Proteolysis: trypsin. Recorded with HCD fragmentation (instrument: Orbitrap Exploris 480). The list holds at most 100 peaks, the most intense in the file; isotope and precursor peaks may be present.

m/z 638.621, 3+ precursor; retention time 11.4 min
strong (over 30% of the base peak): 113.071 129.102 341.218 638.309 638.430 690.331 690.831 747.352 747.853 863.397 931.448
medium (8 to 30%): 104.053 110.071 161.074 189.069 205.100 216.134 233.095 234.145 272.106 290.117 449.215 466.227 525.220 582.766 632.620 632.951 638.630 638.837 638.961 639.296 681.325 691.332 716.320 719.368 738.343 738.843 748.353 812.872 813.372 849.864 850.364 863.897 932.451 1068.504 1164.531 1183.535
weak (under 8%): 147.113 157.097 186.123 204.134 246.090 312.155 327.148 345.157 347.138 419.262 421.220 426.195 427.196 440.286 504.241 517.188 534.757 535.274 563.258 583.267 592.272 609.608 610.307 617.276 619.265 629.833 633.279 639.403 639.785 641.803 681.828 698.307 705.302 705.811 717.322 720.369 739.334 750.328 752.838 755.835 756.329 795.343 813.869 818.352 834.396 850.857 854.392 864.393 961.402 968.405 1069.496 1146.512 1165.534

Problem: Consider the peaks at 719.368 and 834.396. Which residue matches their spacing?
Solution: The gap amounts to 115.028; the matching residue is asparagine (N) with deamidation at residue mass 115.027.

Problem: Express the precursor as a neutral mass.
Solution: The value is 1912.841 Da, the product of (m/z − 1.00728) and 3.

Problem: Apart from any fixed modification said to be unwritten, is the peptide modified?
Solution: Yes - deamidation on N11.

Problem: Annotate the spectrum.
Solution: [(147.113, "y1+ +K"), (234.145, "y2+ +S"), (419.262, "y4+ +GK"), (719.368, "y8+"), (834.396, "y9+ +N(deam)"), (931.448, "y10+ +P"), (466.227, "y10++"), (1068.504, "y11+ +H"), (534.757, "y11++"), (1183.535, "y12+ +D"), (592.272, "y12++"), (641.803, "y13++ +V"), (690.331, "y14++ +P"), (747.352, "y15++ +N"), (812.872, "y16++ +M"), (863.397, "y17++ +T"), (189.069, "b2+ +GM"), (290.117, "b3+ +T"), (129.102, "y1-H2O+"), (216.134, "y2-H2O+"), (681.325, "y14-H2O++"), (738.343, "y15-H2O++"), (738.843, "y15-NH3++"), (854.392, "y17-H2O++"), (272.106, "b3-H2O+"), (517.188, "b5-H2O+"), (161.074, "a2+"), (632.620, "precursor-H2O+++"), (186.123, "internal-GK"), (205.100, "internal-MT-CO"), (233.095, "internal-MT"), (246.090, "internal-MN"), (312.155, "internal-PVD"), (347.138, "internal-TMN"), (426.195, "internal-NPVD"), (449.215, "internal-PVDH"), (104.053, "imm M"), (110.071, "imm H"), (632.951, "precursor-H2O+++ M+1"), (633.279, "precursor-H2O+++ M+2"), (681.828, "y14-H2O++ M+1"), (690.831, "y14++ M+1"), (691.332, "y14++ M+2"), (720.369, "y8+ M+1"), (747.853, "y15++ M+1"), (748.353, "y15++ M+2"), (813.372, "y16++ M+1"), (813.869, "y16++ M+2"), (863.897, "y17++ M+1"), (864.393, "y17++ M+2"), (932.451, "y10+ M+1")]

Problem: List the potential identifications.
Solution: GMTMNPVDHPN(deam)GGGEGKSK
Assignment confidence: 99%